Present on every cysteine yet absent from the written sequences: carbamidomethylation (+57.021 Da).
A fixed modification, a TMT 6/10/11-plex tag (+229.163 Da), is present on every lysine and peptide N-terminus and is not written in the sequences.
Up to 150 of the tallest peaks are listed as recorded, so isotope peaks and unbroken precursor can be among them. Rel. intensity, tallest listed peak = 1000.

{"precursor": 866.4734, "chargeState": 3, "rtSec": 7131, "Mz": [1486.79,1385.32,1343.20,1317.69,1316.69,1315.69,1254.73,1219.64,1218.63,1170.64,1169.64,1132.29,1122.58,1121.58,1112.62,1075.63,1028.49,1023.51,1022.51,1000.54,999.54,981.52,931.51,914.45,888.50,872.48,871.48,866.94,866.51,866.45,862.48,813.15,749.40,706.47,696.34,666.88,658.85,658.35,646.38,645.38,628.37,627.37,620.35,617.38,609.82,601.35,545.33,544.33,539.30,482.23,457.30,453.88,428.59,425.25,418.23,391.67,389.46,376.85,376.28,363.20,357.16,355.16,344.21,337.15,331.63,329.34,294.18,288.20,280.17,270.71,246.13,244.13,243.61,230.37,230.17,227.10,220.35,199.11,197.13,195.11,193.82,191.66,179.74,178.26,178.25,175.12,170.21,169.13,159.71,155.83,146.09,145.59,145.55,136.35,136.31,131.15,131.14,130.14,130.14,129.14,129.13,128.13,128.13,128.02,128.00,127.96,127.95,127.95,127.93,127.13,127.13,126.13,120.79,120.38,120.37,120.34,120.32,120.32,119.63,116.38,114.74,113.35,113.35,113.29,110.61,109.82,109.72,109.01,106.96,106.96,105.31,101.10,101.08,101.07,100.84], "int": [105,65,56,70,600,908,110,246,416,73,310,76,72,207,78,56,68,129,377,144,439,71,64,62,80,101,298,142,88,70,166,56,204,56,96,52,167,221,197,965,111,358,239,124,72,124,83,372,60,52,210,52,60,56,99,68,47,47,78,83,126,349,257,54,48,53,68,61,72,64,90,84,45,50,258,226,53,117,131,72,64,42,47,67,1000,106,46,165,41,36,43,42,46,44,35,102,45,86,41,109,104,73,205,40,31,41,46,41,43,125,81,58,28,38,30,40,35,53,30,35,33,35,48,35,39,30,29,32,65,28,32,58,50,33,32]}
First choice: NISTPEQLGLPPVCIEFANLR, probability 99%
PTMs: only the fixed ones
Elemental formula: C113[13C]4H190N29[15N]O34S
Matched intensity: 68%
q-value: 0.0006
From protein: Twitching motility protein (Dhaf_3527, B8FQ84)
Residues: 102-122
Measured neutral mass: 2596.398 Da
Peptide ends: one end was not made by the enzyme
Order taken from the database: P5-E6, F17-N19
Peaks accounted for: b4 at 645.38, y11 at 1315.69, y11 13C at 1316.69, b7 at 999.54, y10 at 1218.63, y8 at 1022.51, b3 at 544.33, b4-H2O at 627.37, int. PEQ at 355.16, b9 at 1169.64, b6 at 871.48, intact tag at 230.17, b1 at 344.21, y10 13C at 1219.64, y5 at 620.35, int. PE at 227.10, y11^2+ at 658.35, b2 at 457.30, y9 at 1121.58, reporter ion at 128.13, y6 at 749.40, b4 13C at 646.38, y11^2+ 13C at 658.85, y7 at 862.48, int. PV-CO at 169.13, b7 13C at 1000.54, int. PV at 197.13, y8 13C at 1023.51, int. PVC at 357.16, reporter ion at 127.13, a4 at 617.38, int. TP at 199.11, b4-H2O 13C at 628.37, reporter ion at 129.14, y1 at 175.12, reporter ion at 129.13, reporter ion at 131.15, b6 13C at 872.48, int. PPVCIE at 696.34, reporter ion at 130.14, b3 13C at 545.33, reporter ion at 127.13, b8 at 1112.62, b9 13C at 1170.64, reporter ion at 128.13, y9 13C at 1122.58, int. PP at 195.11, y10^2+ at 609.82, b7-H2O at 981.52, y11 13C2 at 1317.69, int. PPV at 294.18, y2 at 288.20, reporter ion at 126.13, int. PEQ-H2O at 337.15, reporter ion at 131.14, reporter ion at 130.14, imm(Q) at 101.07

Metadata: Species: Desulfitobacterium hafniense DCB-2. The sample: strain: DCB-2; material: cells; extract: OFF-Gel peptide fraction; fraction: 02. Protease for the digest: trypsin. MS instrument: Orbitrap Fusion Lumos | fragmentation: HCD.